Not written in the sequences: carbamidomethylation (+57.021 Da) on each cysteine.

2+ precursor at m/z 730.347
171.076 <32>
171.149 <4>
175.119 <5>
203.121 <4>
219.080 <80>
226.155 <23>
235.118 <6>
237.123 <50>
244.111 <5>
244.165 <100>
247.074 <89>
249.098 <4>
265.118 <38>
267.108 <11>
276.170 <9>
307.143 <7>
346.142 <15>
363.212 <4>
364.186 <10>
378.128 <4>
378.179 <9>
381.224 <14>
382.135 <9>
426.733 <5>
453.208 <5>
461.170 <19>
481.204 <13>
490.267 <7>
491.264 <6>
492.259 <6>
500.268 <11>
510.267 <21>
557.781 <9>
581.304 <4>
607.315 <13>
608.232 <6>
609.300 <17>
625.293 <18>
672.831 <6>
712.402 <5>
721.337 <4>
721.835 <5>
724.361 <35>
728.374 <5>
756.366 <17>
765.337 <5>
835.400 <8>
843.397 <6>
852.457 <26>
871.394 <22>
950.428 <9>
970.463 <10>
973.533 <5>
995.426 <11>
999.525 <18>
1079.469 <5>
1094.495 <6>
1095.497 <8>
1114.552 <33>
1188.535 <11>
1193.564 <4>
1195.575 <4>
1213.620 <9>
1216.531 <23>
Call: DMVDFKVDEHPK, 99%
Mods: none
Chemical formula: C64H98N16O21S
Theoretical neutral mass: 1458.6813 Da
Share of listed intensity explained: 69%
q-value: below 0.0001
From protein: Beta-ketothiolase (bktB, Q5LWU3)
Location: 209-220
Taxon: Ruegeria pomeroyi
Measured neutral mass: 1458.679 Da
Order not shown by the fragments: P11-K12
Annotated peaks: y2 (244.165), y3 (381.224), y4 (510.267), y5 (625.293), y6 (724.361), y7 (852.457), y7++ (426.733), y8 (999.525), y8++ (500.268), y9 (1114.552), y9++ (557.781), y10 (1213.620), y10++ (607.315), y11++ (672.831), b2 (247.074), b3 (346.142), b4 (461.170), b7 (835.400), b8 (950.428), b9 (1079.469), b10 (1216.531), y2-H2O (226.155), y3-H2O (363.212), y4-H2O (492.259), y8-H2O++ (491.264), a2 (219.080), a10 (1188.535), p-H2O++ (721.337), p-NH3++ (721.835), internal-HP (235.118), internal-EH-H2O (249.098), internal-EH (267.108), internal-FK (276.170), internal-DEH (382.135), internal-VDEH (481.204), internal-VDFK (490.267)
Probably mixed in: TYVVTENCIACK (2+, m/z 729.34): b2 (265.118), y2 (307.143), b3 (364.186), y3 (378.179), y6 (765.337), y8 (995.426), y9 (1094.495), y10 (1193.564)

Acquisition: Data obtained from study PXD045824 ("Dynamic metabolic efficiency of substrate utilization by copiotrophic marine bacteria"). The study's record names Alteromonas macleodii and Ruegeria pomeroyi DSS-3. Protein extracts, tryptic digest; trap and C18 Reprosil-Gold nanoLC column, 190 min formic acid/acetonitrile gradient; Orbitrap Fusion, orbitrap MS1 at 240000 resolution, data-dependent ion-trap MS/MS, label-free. Experimental condition: strain: DSS-3; material: cells; medium: glucose + acetate. For digestion, trypsin was used. The spectra were recorded on Orbitrap Fusion.